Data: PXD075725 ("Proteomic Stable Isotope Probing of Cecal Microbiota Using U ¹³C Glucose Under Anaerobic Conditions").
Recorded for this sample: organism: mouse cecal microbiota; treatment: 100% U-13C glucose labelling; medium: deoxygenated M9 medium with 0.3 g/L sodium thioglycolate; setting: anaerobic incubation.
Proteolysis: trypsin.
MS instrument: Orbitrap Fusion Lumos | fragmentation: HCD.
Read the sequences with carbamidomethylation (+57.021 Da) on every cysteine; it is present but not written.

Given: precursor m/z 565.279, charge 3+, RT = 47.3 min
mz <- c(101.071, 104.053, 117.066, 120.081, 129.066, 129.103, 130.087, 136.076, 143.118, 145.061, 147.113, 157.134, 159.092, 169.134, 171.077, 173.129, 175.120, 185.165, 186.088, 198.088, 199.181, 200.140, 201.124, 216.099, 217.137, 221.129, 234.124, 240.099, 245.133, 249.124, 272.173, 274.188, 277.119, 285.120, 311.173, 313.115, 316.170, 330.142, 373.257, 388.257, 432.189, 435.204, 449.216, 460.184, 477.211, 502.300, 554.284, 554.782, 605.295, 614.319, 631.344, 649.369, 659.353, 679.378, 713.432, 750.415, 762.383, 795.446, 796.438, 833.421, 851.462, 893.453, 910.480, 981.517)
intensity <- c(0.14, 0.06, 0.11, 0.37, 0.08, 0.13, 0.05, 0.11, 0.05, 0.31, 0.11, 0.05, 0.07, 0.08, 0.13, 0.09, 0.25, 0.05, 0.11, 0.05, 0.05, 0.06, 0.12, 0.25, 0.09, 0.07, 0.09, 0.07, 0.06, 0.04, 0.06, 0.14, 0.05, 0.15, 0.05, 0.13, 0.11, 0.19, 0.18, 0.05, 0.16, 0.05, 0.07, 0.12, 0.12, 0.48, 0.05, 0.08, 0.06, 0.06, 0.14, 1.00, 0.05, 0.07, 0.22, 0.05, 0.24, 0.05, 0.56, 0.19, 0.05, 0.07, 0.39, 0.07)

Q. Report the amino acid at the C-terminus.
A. K (lysine).

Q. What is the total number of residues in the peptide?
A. Length: 14 residues.

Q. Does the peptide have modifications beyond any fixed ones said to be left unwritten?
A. No, nothing to report.

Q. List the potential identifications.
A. ISQFEQQAMQDLQK (prob. 0.99)

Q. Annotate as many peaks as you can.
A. {"Imm-F": 120.08, "y6": 762.38, "y7": 833.42, "y5": 631.34, "Imm-Q": 101.07, "y1-H2O": 129.10, "b2": 201.12, "y1": 147.11, "a2": 173.13, "Imm-M": 104.05, "y5-NH3": 614.32, "b5": 605.30, "y1-NH3": 130.09, "y3": 388.26, "b3-H2O": 311.17}

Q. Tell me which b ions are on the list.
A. b2 and b5.

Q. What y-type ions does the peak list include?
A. y1, y3, y5, y6 and y7.

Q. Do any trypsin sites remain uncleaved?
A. No, none.

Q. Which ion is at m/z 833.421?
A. m/z: 833.421 | Ion: y7 | Description: the last 7 residues (AMQDLQK), charge 1+